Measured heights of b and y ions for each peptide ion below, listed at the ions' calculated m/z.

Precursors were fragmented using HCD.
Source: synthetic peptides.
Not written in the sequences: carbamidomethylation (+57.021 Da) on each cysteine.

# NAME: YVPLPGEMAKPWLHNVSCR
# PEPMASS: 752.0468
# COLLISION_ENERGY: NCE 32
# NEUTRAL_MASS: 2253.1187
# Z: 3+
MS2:
175.119 [5.1][y1] 263.139 [18.6][b2] 360.192 [6.0][b3] 386.680 [8.5][y6^2] 422.182 [8.6][y3] 443.222 [1.8][y7^2] 521.250 [7.1][y4] 584.788 [14.7][y9^2] 635.293 [16.5][y5] 648.835 [7.7][y10^2]
684.354 [9.8][y11^2] 749.874 [10.6][y12^2] 772.352 [19.8][y6] 814.395 [4.6][y13^2] 842.906 [16.5][y14^2] 885.436 [6.9][y7] 891.432 [100.0][y15^2] 947.974 [6.7][y16^2] 996.501 [18.5][y17^2] 1071.515 [5.6][y8]
1168.568 [75.1][y9] 1296.663 [6.5][y10] 1367.700 [5.1][y11] 1781.857 [2.1][y15]
$$$$

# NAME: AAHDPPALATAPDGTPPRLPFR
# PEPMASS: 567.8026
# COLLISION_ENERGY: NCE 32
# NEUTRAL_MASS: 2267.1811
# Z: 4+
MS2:
175.119 [9.8][y1] 330.659 [3.9][b7^2] 387.201 [11.5][b8^2] 395.167 [9.6][b4] 418.231 [21.0][y11^3] 441.769 [4.3][y7^2] 473.243 [2.9][b10^2] 520.804 [39.2][y9^2] 578.317 [15.1][y10^2] 626.844 [100.0][y11^2]
660.310 [23.5][b7] 662.362 [10.9][y12^2] 712.886 [26.2][y13^2] 748.404 [10.8][y14^2] 773.394 [14.9][b8] 844.431 [10.2][b9]
$$$$

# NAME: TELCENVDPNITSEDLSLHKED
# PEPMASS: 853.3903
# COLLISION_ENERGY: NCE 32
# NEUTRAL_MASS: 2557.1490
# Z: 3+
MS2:
134.045 [0.8][y1] 231.098 [100.0][b2] 344.182 [22.2][b3] 391.182 [21.1][y3] 504.212 [8.3][b4] 528.241 [30.4][y4] 586.775 [5.4][y10^2] 633.255 [4.8][b5] 637.299 [9.0][y11^2] 641.325 [9.8][y5]
693.841 [4.1][y12^2] 728.357 [21.3][y6] 747.298 [4.7][b6] 750.862 [2.1][y13^2] 799.389 [64.1][y14^2] 841.441 [16.5][y7] 846.366 [9.5][b7] 856.902 [20.5][y15^2] 906.437 [5.6][y16^2] 956.468 [10.5][y8]
961.393 [8.6][b8] 963.458 [8.8][y17^2] 1027.979 [3.9][y18^2] 1085.511 [7.7][y9] 1107.995 [3.9][y19^2] 1172.543 [26.6][y10] 1273.591 [40.6][y11] 1386.675 [6.7][y12] 1597.770 [14.7][y14] 1712.797 [1.7][y15]
$$$$

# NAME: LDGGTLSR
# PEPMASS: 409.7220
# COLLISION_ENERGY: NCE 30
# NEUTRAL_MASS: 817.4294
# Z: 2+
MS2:
175.119 [15.8][y1] 229.118 [22.6][b2] 262.151 [6.8][y2] 286.140 [1.7][b3] 375.235 [7.0][y3] 476.283 [9.6][y4] 533.304 [9.4][y5] 590.326 [100.0][y6] 705.353 [87.8][y7]
$$$$

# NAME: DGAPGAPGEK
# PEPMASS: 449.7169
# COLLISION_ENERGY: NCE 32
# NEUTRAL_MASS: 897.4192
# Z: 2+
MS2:
147.113 [5.6][y1] 173.056 [65.2][b2] 244.093 [9.9][b3] 276.155 [2.0][y2] 328.174 [100.0][y7^2] 333.177 [2.6][y3] 341.146 [0.8][b4] 363.693 [0.5][y8^2] 430.230 [52.1][y4] 501.267 [8.4][y5]
558.288 [30.8][y6] 655.341 [60.8][y7] 726.378 [0.7][y8]
$$$$

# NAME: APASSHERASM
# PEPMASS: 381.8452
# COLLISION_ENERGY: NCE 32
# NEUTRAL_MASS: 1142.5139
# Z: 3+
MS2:
150.058 [33.9][y1] 169.097 [50.6][b2] 365.669 [90.2][y6^2] 409.185 [59.9][y7^2] 452.701 [75.3][y8^2] 488.219 [77.3][y9^2] 593.271 [100.0][y5] 817.362 [73.3][y7] 975.431 [45.9][y9]
$$$$